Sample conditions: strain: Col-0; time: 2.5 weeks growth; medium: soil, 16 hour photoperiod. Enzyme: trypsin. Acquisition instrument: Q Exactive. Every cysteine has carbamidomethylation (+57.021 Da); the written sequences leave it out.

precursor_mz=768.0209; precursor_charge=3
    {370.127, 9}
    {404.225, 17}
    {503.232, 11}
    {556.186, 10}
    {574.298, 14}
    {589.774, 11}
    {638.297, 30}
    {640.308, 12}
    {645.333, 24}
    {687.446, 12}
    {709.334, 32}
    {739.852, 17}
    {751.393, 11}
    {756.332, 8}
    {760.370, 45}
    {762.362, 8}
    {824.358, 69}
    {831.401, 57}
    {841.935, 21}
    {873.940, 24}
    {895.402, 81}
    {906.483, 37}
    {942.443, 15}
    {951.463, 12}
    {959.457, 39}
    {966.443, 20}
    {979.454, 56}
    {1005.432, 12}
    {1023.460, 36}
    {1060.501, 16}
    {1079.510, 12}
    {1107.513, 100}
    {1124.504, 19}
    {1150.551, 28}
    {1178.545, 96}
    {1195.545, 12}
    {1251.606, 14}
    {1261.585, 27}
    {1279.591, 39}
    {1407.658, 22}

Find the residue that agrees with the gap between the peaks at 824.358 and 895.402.
For a gap of 71.044, the match is alanine (A), with residue mass 71.037.

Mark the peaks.
1107.513 b10
1178.545 b11
895.402 y9
824.358 y8
831.401 y9-CH4SO
979.454 b9
959.457 y10-CH4SO
1279.591 b12
1023.460 y10
709.334 y7
638.297 y6
1150.551 a11
1261.585 b12-H2O
645.333 y7-CH4SO
873.940 y17(2+)
1407.658 b13
841.935 y17-CH4SO(2+)
1124.504 y11
404.225 y4
739.852 b14(2+)
1060.501 y11-CH4SO
574.298 y6-CH4SO
1251.606 a12
1005.432 y10-H2O
1079.510 a10
1195.545 y12
640.308 b12(2+)
951.463 a9
503.232 y10-H2O(2+)
589.774 b11(2+)
556.186 b5
370.127 b3

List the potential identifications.
[-17.0265]-QEEGEGRPLQATQADASM[+15.9949]GATR
Estimated confidence: high
Alternatives: none

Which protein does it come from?
Cell division protein FtsZ homolog 2-2, chloroplastic (FTSZ2-2, Q9LXJ0), residues 423 to 444; number of other genes with the same peptide: 3.

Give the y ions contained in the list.
y4, y6, y7, y8, y9, y10, y11, y12 and y17.

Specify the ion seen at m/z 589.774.
For m/z 589.774, the assignment is b11(2+): the first 11 residues (QEEGEGRPLQA), charge 2+.

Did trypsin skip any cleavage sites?
None.